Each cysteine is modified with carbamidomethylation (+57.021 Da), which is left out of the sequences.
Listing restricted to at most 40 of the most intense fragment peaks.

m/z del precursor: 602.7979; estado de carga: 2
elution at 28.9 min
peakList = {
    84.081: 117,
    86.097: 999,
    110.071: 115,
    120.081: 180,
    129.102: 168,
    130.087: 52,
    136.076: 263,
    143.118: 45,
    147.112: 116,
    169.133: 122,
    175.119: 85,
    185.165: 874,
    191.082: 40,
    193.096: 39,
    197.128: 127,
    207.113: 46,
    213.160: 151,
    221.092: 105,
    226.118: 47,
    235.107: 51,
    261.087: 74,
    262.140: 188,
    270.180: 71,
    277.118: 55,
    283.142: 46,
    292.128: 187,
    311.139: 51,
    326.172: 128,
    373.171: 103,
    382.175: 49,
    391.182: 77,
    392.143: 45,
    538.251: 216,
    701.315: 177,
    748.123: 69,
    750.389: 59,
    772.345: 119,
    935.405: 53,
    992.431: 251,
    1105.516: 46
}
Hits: {"VIGYAYFEDK": "very high"}
Calculated mass: 1203.5812 Da
Bond coverage: 9 of 9
Species: Plasmodium falciparum
Precursor neutral mass: 1203.581 Da
Order not fixed by the main ion series: none
Annotation: 84.081 immonium K-NH3, 86.097 immonium L/I, 120.081 immonium F, 129.102 y_1-H2O, 130.087 y_1-NH3, 136.076 immonium Y, 147.112 y_1, 185.165 a_2, 193.096 int GY-CO, 207.113 int YA-CO, 213.160 b_2, 221.092 int GY, 235.107 int YA, 262.140 y_2, 270.180 b_3, 277.118 int FE, 283.142 int YF-CO, 292.128 int GYA, 311.139 int YF, 373.171 y_3-H2O, 382.175 int AYF, 391.182 y_3, 392.143 int FED, 538.251 y_4, 701.315 y_5, 772.345 y_6, 935.405 y_7, 992.431 y_8, 1105.516 y_9

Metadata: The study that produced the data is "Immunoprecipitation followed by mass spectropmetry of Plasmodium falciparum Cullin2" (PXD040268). Sample origin: Plasmodium falciparum 3D7. Sample details: material: asexual blood-stage parasites (saponin-isolated); genotype: PfCullin-2-cDDHA knock-in (HA-tagged); treatment: bait PfCullin-2-HA; extract: anti-HA immunoprecipitate. Proteins were subjected to digestion with trypsin. The spectra come from Q Exactive HF, and fragmentation was by HCD.